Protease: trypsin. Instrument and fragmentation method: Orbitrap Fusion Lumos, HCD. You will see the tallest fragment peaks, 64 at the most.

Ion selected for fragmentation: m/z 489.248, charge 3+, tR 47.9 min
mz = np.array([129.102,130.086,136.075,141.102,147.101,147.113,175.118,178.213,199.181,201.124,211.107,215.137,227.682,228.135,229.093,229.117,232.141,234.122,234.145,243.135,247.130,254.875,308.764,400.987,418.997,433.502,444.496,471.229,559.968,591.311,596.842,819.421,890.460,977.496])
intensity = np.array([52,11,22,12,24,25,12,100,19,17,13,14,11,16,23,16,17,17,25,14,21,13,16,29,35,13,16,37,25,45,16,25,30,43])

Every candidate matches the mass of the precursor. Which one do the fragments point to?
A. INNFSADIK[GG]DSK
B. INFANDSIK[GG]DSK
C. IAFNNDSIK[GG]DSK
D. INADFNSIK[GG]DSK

A - INNFSADIK[GG]DSK. Tally of matched b and y ions: 7 for A, 4 for B, 3 for C and 4 for D.

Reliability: almost certain
Peak assignments:
129.10: y_1-H2O
130.09: y_1-NH3
147.11: y_1
211.11: b_2-NH3
228.14: b_2
234.15: y_2
591.31: y_4
819.42: y_6
890.46: y_7
977.50: y_8